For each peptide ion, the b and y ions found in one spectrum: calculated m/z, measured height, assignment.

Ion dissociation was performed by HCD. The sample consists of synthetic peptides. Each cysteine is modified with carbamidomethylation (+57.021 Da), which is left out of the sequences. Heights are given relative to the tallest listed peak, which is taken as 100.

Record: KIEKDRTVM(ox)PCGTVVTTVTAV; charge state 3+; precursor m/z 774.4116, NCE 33
> 118.09 19 (y(1))
> 189.12 34 (y(2))
> 290.17 14 (y(3))
> 371.23 7 (b(3))
> 559.31 9 (b(9)^2+)
> 716.36 8 (b(12)^2+)
> 766.88 41 (b(13)^2+)
> 816.42 100 (b(14)^2+)
> 865.95 77 (b(15)^2+)
> 916.47 28 (b(16)^2+)
> 967.00 13 (b(17)^2+)
> 1117.60 8 (b(9))

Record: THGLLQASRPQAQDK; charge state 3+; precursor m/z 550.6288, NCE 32
> 147.11 11 (y(1))
> 239.11 49 (b(2))
> 262.14 10 (y(2))
> 296.14 10 (b(3))
> 343.68 1 (y(6)^2+)
> 390.20 2 (y(3))
> 409.22 5 (b(4))
> 461.24 3 (y(4))
> 482.77 1 (b(9)^2+)
> 500.76 2 (y(9)^2+)
> 522.30 3 (b(5))
> 564.79 11 (y(10)^2+)
> 595.33 2 (b(11)^2+)
> 621.33 22 (y(11)^2+)
> 630.84 2 (b(12)^2+)
> 650.36 1 (b(6))
> 677.88 9 (y(12)^2+)
> 686.35 8 (y(6))
> 694.87 3 (b(13)^2+)
> 706.39 100 (y(13)^2+)
> 721.40 1 (b(7))
> 752.39 4 (b(14)^2+)
> 774.92 2 (y(14)^2+)
> 842.45 1 (y(7))
> 929.48 5 (y(8))
> 1000.52 8 (y(9))
> 1128.58 5 (y(10))
> 1241.66 1 (y(11))

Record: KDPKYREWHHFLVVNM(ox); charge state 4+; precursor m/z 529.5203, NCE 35
> 166.05 95 (y(1))
> 244.13 30 (b(2))
> 280.10 15 (y(2))
> 459.90 31 (b(10)^3+)
> 508.92 78 (b(11)^3+)
> 546.62 100 (b(12)^3+)
> 579.64 40 (b(13)^3+)
> 612.66 6 (b(14)^3+)
> 620.81 33 (b(9)^2+)
> 650.68 3 (b(15)^3+)
> 689.34 42 (b(10)^2+)
> 762.88 26 (b(11)^2+)
> 819.42 31 (b(12)^2+)
> 868.95 21 (b(13)^2+)
> 918.49 4 (b(14)^2+)

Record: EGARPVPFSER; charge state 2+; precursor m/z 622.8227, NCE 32
> 175.12 47 (y(1))
> 187.07 4 (b(2))
> 258.11 2 (b(3))
> 304.16 2 (y(2))
> 354.20 3 (b(7)^2+)
> 391.19 3 (y(3))
> 414.21 27 (b(4))
> 416.22 2 (y(7)^2+)
> 494.27 4 (y(8)^2+)
> 529.79 3 (y(9)^2+)
> 538.26 2 (y(4))
> 558.30 100 (y(10)^2+)
> 610.33 25 (b(6))
> 635.31 46 (y(5))
> 734.38 3 (y(6))
> 831.44 81 (y(7))
> 854.45 9 (b(8))
> 941.48 7 (b(9))
> 1070.53 25 (b(10))

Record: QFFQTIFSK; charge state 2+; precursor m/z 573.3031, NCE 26
> 147.11 16 (y(1))
> 234.14 45 (y(2))
> 276.13 49 (b(2))
> 298.18 1 (y(5)^2+)
> 362.21 7 (y(6)^2+)
> 381.21 73 (y(3))
> 423.20 20 (b(3))
> 435.74 36 (y(7)^2+)
> 494.30 33 (y(4))
> 509.27 4 (y(8)^2+)
> 551.26 2 (b(4))
> 595.34 100 (y(5))
> 652.31 1 (b(5))
> 723.40 59 (y(6))
> 765.39 1 (b(6))
> 870.47 100 (y(7))
> 912.46 1 (b(7))
> 999.49 2 (b(8))
> 1017.54 13 (y(8))

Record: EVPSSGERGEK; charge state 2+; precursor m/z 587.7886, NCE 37
> 147.11 5 (y(1))
> 425.21 5 (y(8)^2+)
> 473.73 100 (y(9)^2+)
> 675.34 10 (y(6))
> 762.37 30 (y(7))
> 849.41 59 (y(8))
> 946.46 60 (y(9))

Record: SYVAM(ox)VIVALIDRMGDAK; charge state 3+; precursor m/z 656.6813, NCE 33
> 147.11 23 (y(1))
> 218.15 43 (y(2))
> 251.10 100 (b(2))
> 350.17 22 (b(3))
> 390.20 5 (y(4))
> 421.21 21 (b(4))
> 453.23 3 (y(8)^2+)
> 545.29 11 (y(10)^2+)
> 594.82 19 (y(11)^2+)
> 651.37 25 (y(12)^2+)
> 677.34 17 (y(6))
> 700.90 20 (y(13)^2+)
> 774.42 18 (y(14)^2+)
> 792.37 15 (y(7))
> 809.94 26 (y(15)^2+)
> 859.47 16 (y(16)^2+)
> 905.45 26 (y(8))
> 1018.53 26 (y(9))
> 1089.57 47 (y(10))
> 1188.64 44 (y(11))
> 1301.72 14 (y(12))
> 1400.79 4 (y(13))

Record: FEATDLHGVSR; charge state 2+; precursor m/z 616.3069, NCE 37
> 175.12 17 (y(1))
> 262.15 15 (y(2))
> 277.12 100 (b(2))
> 278.15 30 (y(5)^2+)
> 334.70 13 (y(6)^2+)
> 348.16 17 (b(3))
> 361.22 7 (y(3))
> 392.21 10 (y(7)^2+)
> 418.24 91 (y(4))
> 442.73 17 (y(8)^2+)
> 449.20 3 (b(4))
> 478.25 17 (y(9)^2+)
> 542.77 5 (y(10)^2+)
> 555.30 89 (y(5))
> 564.23 4 (b(5))
> 668.38 88 (y(6))
> 783.41 54 (y(7))
> 871.39 2 (b(8))
> 884.46 54 (y(8))
> 955.50 98 (y(9))
> 1084.54 18 (y(10))

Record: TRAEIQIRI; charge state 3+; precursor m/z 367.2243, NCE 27
> 132.10 34 (y(1))
> 288.20 23 (y(2))
> 401.29 56 (y(3))
> 458.24 100 (b(4))
> 529.35 36 (y(4))

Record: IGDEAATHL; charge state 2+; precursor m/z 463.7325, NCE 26
> 132.10 1 (y(1))
> 171.11 17 (b(2))
> 269.16 13 (y(2))
> 286.14 10 (b(3))
> 370.21 7 (y(3))
> 378.68 1 (y(7)^2+)
> 398.19 3 (b(8)^2+)
> 407.19 1 (y(8)^2+)
> 415.18 4 (b(4))
> 441.25 12 (y(4))
> 486.22 2 (b(5))
> 512.28 20 (y(5))
> 641.33 13 (y(6))
> 658.30 1 (b(7))
> 756.35 33 (y(7))
> 795.36 8 (b(8))
> 813.37 100 (y(8))

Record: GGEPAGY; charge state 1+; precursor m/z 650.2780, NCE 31
> 115.05 1 (b(2))
> 182.08 1 (y(1))
> 239.10 1 (y(2))
> 244.09 2 (b(3))
> 310.14 2 (y(3))
> 341.15 3 (b(4))
> 407.19 100 (y(4))
> 412.18 19 (b(5))
> 469.20 18 (b(6))
> 536.24 2 (y(5))

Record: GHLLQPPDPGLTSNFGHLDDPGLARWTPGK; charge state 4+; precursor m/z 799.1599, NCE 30
> 147.11 22 (y(1))
> 195.09 66 (b(2))
> 204.13 9 (y(2))
> 301.19 36 (y(3))
> 308.17 100 (b(3))
> 310.18 8 (y(8)^3+)
> 421.26 34 (b(4))
> 541.81 52 (y(10)^2+)
> 549.31 78 (b(5))
> 666.33 6 (b(19)^3+)
> 713.38 15 (y(13)^2+)
> 744.42 6 (y(6))
> 779.40 11 (y(22)^3+)
> 781.91 8 (y(14)^2+)
> 793.73 8 (b(23)^3+)
> 810.42 11 (y(15)^2+)
> 815.45 6 (y(7))
> 858.45 15 (b(8))
> 882.44 62 (y(25)^3+)
> 883.95 9 (y(16)^2+)
> 941.48 13 (b(18)^2+)
> 984.49 12 (y(18)^2+)
> 997.50 8 (b(28)^3+)
> 1000.52 10 (y(28)^3+)
> 1012.52 10 (b(10))
> 1035.01 12 (y(19)^2+)
> 1082.61 72 (y(10))
> 1168.59 20 (y(22)^2+)
> 1197.64 7 (y(11))
> 1312.66 11 (y(12))
> 1313.68 10 (b(13))
> 1425.75 7 (y(13))